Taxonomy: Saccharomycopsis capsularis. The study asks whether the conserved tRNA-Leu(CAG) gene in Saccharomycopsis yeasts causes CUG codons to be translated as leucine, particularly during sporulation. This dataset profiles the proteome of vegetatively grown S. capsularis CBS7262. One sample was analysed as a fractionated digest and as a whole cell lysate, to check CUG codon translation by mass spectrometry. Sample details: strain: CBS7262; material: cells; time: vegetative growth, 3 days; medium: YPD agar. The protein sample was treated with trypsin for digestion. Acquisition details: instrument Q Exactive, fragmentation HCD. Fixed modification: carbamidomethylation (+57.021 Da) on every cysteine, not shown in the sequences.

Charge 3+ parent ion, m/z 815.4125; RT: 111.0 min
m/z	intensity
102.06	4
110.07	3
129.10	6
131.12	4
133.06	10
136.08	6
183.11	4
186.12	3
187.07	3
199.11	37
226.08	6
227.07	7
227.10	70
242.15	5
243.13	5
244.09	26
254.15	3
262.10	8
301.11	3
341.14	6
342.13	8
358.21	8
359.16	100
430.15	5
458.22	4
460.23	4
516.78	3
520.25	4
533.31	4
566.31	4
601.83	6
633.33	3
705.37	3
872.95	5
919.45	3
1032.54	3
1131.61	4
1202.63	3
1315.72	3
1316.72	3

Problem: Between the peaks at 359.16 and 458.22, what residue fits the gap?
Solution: The peaks are 99.06 apart, matching valine (V) with residue mass 99.07.

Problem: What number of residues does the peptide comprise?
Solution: 23 residues.

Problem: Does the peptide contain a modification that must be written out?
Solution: No reportable modification.

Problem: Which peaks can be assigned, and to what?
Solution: y(3) at 359.16, PE internal at 227.10, PE-CO internal at 199.11, y(2)-H2O at 244.09, y(1) at 133.06, y(3)-NH3 at 342.13, y(2) at 262.10, y(3)-H2O at 341.14, b(12)^2+ at 601.83, EI internal at 243.13, b(17)^2+ at 872.95, NEGE internal at 430.15, y(4) at 458.22, b(9)^2+ at 460.23, b(11)^2+ at 566.31, E immonium at 102.06, PAHDV internal at 520.25, b(11) at 1131.61, GK internal at 186.12, b(13) 13C at 1316.72, b(10)^2+ at 516.78, b(13) at 1315.72, NEG internal at 301.11, b(10) at 1032.54, PAHDVI internal at 633.33, b(12) at 1202.63, H immonium at 110.07, EG internal at 187.07, b(9) at 919.45, b(7) at 705.37

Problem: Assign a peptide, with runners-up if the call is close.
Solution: VDGKPAHDVIVAINEGEIEVPEN
Probability: 99%

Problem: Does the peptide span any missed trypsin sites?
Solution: Missed sites: 0.

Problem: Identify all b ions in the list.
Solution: b7, b9, b10, b11, b12, b13 and b17.

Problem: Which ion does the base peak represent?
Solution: That's y(3) at m/z 359.16, in other words the last 3 residues (PEN), charge 1+.

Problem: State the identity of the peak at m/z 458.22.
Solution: What appears at m/z 458.22 is y(4), namely the last 4 residues (VPEN), charge 1+.